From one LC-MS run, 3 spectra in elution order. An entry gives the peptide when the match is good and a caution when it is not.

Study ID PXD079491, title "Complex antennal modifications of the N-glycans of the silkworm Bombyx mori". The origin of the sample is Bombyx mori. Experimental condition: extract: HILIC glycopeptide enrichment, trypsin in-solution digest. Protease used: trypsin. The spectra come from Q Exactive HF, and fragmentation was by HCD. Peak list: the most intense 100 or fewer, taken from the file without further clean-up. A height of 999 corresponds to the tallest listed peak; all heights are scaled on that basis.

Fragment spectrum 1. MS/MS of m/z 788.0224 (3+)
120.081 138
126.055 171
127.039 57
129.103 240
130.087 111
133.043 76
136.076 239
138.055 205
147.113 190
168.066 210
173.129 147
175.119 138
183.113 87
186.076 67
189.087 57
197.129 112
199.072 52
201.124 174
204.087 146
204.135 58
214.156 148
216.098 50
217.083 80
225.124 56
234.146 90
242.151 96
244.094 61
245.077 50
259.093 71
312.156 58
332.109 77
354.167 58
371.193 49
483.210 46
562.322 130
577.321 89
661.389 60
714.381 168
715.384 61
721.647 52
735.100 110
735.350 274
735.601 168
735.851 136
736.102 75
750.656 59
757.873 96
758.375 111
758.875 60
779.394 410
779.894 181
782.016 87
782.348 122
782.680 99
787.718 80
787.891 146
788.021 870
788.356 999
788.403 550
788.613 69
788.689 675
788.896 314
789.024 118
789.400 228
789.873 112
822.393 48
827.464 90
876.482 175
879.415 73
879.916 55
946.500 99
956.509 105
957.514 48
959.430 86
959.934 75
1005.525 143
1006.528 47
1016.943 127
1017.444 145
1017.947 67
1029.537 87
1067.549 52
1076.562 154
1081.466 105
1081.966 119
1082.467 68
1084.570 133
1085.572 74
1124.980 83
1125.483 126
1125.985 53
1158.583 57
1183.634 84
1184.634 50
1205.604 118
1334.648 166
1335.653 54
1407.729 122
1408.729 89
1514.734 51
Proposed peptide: LSEDC(cam)NESDEVQEIHSETIK (confident, 99%)
Mods: carbamidomethylation on C5; Precursor error: +7.4 ppm; Share of listed intensity explained: 49%; Bonds covered: 14 of 19; Species: Bombyx mori
Annotation:
147.11,y1
577.32,y5
714.38,y6
827.46,y7
956.51,y8
1084.57,y9
1183.63,y10
1514.73,y13
757.87,y13(2+)
822.39,y14(2+)
879.42,y15(2+)
959.43,y16(2+)
1016.94,y17(2+)
1081.47,y18(2+)
1124.98,y19(2+)
201.12,b2
129.10,y1-H2O
130.09,y1-NH3
183.11,b2-H2O
312.16,b3-H2O
173.13,a2
782.02,precursor-H2O(3+)
788.02,precursor(3+)
332.11,int SED
371.19,int QEI
133.04,Imm-C(cam)
715.38,y6+i
758.38,y13(2+)+i
758.88,y13(2+)+2i
782.35,precursor-H2O(3+)+i
782.68,precursor-H2O(3+)+2i
788.36,precursor(3+)+i
788.69,precursor(3+)+2i
789.02,precursor(3+)+3i
879.92,y15(2+)+i
957.51,y8+i
959.93,y16(2+)+i
1017.44,y17(2+)+i
1017.95,y17(2+)+2i
1081.97,y18(2+)+i
1082.47,y18(2+)+2i
1085.57,y9+i
1125.48,y19(2+)+i
1125.99,y19(2+)+2i
1184.63,y10+i

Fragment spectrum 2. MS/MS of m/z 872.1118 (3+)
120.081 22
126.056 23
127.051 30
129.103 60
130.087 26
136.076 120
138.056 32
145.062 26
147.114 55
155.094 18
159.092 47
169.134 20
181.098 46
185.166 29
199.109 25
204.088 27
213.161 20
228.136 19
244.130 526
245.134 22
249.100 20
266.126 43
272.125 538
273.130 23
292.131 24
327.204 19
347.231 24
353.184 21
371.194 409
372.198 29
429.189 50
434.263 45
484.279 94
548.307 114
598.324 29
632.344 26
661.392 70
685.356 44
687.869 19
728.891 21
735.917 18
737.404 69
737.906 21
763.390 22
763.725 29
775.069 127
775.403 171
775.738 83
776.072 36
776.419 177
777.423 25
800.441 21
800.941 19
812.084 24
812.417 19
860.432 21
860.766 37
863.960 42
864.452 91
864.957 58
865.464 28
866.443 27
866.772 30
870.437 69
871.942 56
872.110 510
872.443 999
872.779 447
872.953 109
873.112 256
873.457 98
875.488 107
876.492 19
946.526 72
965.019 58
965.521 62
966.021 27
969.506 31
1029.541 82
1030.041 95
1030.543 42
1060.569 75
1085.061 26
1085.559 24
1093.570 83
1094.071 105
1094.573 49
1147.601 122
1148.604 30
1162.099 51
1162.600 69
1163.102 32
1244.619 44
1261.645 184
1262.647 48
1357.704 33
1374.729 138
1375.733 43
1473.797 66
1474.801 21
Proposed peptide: YQHQESIEEQTSQRPQFIRPL (probable, 90%)
Mods: none; Precursor error: +7.6 ppm; Share of listed intensity explained: 45%; Bonds covered: 6 of 20; Species: Bombyx mori
Annotation:
735.92,y12(2+)
800.44,y13(2+)
965.02,y16(2+)
1029.54,y17(2+)
1093.57,y18(2+)
1162.10,y19(2+)
775.07,y19(3+)
292.13,b2
429.19,b3
1085.06,y18-NH3(2+)
866.44,precursor-NH3(3+)
872.11,precursor(3+)
120.08,Imm-F
136.08,Imm-Y
775.40,y19(3+)+i
775.74,y19(3+)+2i
776.07,y19(3+)+3i
800.94,y13(2+)+i
866.77,precursor-NH3(3+)+i
872.44,precursor(3+)+i
872.78,precursor(3+)+2i
873.11,precursor(3+)+3i
965.52,y16(2+)+i
966.02,y16(2+)+2i
1030.04,y17(2+)+i
1030.54,y17(2+)+2i
1085.56,y18-NH3(2+)+i
1094.07,y18(2+)+i
1094.57,y18(2+)+2i
1162.60,y19(2+)+i
1163.10,y19(2+)+2i

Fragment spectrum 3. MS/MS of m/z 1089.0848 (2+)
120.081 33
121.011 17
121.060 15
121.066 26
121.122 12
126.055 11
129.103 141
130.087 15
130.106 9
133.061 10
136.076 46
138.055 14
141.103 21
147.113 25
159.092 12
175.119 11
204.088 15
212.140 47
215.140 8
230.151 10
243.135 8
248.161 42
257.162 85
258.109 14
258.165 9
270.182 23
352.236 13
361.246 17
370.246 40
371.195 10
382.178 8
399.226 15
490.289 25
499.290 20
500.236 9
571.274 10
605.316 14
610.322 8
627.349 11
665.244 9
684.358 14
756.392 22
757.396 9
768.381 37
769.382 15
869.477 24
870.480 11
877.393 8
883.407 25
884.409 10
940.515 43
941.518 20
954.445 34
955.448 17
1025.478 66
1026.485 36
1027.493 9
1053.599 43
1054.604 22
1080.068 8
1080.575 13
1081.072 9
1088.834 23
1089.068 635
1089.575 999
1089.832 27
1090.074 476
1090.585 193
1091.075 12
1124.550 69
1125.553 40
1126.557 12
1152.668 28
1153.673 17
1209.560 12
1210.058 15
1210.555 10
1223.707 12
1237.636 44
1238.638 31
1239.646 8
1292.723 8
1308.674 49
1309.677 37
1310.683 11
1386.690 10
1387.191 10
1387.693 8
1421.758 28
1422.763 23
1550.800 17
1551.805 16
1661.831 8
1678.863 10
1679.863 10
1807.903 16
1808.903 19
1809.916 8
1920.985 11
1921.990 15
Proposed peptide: (cam)-AKIEQELAIVAADYDEITK (likely, 75%); or something else (unlikely, 25%)
Annotation:
147.11,y1
248.16,y2
361.25,y3
490.29,y4
605.32,y5
768.38,y6
883.41,y7
954.45,y8
1025.48,y9
1124.55,y10
1237.64,y11
1308.67,y12
1421.76,y13
1550.80,y14
1678.86,y15
1807.90,y16
1920.99,y17
257.16,b2
370.25,b3
499.29,b4
627.35,b5
756.39,b6
869.48,b7
940.52,b8
1053.60,b9
1152.67,b10
1223.71,b11
129.10,y1-H2O
130.09,y1-NH3
230.15,y2-H2O
1661.83,y15-NH3
352.24,b3-H2O
610.32,b5-NH3
1080.07,precursor-H2O(2+)
1089.07,precursor(2+)
215.14,int IT
243.14,int IE
258.11,int EQ
371.20,int IEQ
500.24,int IEQE
136.08,Imm-Y
130.11,y1-H2O+i
258.17,b2+i
757.40,b6+i
769.38,y6+i
870.48,b7+i
884.41,y7+i
941.52,b8+i
955.45,y8+i
1026.49,y9+i
1027.49,y9+2i
1054.60,b9+i
1080.58,precursor-H2O(2+)+i
1081.07,precursor-H2O(2+)+2i
1089.58,precursor(2+)+i
1090.07,precursor(2+)+2i
1090.59,precursor(2+)+3i
1125.55,y10+i
1126.56,y10+2i
1153.67,b10+i
1238.64,y11+i
1239.65,y11+2i
1309.68,y12+i
1310.68,y12+2i
1422.76,y13+i
1551.81,y14+i
1679.86,y15+i
1808.90,y16+i
1809.92,y16+2i
1921.99,y17+i